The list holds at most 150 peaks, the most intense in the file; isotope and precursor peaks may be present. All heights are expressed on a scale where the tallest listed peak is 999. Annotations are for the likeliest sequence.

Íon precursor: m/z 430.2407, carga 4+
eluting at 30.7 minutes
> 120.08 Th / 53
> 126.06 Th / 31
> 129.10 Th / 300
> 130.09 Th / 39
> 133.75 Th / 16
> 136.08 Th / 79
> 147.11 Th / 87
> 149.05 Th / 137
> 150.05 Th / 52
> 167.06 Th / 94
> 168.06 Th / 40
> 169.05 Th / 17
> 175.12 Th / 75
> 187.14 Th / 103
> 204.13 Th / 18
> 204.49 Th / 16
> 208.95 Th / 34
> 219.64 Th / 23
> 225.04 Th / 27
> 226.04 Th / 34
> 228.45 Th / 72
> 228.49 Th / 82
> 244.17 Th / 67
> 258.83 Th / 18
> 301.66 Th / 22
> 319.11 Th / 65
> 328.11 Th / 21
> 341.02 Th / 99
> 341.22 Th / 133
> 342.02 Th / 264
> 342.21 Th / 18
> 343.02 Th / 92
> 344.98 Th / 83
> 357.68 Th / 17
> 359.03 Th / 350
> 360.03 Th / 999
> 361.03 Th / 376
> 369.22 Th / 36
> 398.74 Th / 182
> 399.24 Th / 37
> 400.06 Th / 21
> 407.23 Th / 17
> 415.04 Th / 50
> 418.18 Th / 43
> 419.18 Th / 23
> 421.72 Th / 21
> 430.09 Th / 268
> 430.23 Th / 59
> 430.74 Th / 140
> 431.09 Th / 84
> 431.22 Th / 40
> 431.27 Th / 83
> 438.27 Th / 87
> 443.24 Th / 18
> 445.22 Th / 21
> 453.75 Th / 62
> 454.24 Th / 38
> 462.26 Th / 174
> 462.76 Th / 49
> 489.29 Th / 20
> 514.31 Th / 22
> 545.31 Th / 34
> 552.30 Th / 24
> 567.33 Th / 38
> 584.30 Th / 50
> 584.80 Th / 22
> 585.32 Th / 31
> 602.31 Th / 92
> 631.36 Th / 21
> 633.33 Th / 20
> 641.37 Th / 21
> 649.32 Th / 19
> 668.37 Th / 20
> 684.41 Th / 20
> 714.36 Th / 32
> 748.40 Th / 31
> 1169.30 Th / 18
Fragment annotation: 147.11: y1; 244.17: y2; 341.22: y3; 438.27: y4; 219.64: y4++; 641.37: b5; 462.26: b8++; 584.30: b10++; 129.10: y1-H2O; 130.09: y1-NH3; 453.75: b8-NH3++; 462.76: b8++ isotope; 584.80: b10++ isotope
Candidate: ERLKNPNAPM[Oxidation]LPPPK
Reliability: very likely
Monoisotopic mass: 1716.9345 Da
Matched intensity: 18%
Backbone bonds with an ion: 7 of 14
From protein: U2 snRNP-associated SURP motif-containing protein (U2SURP, O15042)
Residues: 389-403
Taxon: Homo sapiens
Precursor neutral mass: 1716.934 Da
Order not fixed by the main ion series: E1-N5, P6-A8, P9-M10

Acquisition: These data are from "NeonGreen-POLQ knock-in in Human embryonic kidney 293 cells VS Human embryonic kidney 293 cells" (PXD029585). The sample was sourced from Homo sapiens. Recorded for this sample: strain: HEK-293T; material: nuclear extract; extract: mNeonGreen-Trap immunoprecipitation. Proteolytic enzyme: trypsin. Fragmentation: HCD; instrument: Orbitrap Exploris 480.